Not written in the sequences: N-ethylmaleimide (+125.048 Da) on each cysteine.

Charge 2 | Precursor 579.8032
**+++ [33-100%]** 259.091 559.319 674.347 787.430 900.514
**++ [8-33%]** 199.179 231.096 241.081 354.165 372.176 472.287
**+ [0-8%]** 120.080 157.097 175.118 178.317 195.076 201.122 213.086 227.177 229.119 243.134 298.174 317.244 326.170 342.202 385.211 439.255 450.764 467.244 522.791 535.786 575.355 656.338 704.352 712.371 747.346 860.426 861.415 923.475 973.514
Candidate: EELLDSPSIR
Estimated confidence: 0.99
Precursor mass error: -0.8 ppm
Explained intensity: 86%
Bond coverage: 6 of 9
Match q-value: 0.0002
Measured neutral mass: 1157.592 Da
Peak assignments: y6 (674.35) | y5 (559.32) | y7 (787.43) | y8 (900.51) | b2 (259.09) | y4 (472.29) | b3-H2O (354.17) | a2 (231.10) | b2-H2O (241.08) | b3 (372.18) | int(LL-CO) (199.18) | int(LLD) (342.20) | y6-H2O (656.34) | y1 (175.12) | int(LL) (227.18) | y7-H2O^2 (385.21) | int(LD) (229.12) | int(PSI) (298.17) | y8^2 (450.76) | int(SI) (201.12) | int(EL) (243.13)

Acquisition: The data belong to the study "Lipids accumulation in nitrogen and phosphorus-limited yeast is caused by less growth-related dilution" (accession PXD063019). Species in the dataset: Yarrowia lipolytica and Rhodotorula toruloides. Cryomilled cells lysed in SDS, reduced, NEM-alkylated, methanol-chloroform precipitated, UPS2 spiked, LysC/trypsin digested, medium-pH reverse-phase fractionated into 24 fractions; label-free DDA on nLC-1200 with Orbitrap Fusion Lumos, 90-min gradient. Sample details: strain: IFO0880; material: cells; method: label-free data-dependent acquisition, Orbitrap Fusion Lumos. The sample was digested using trypsin. How were the ions fragmented? By HCD.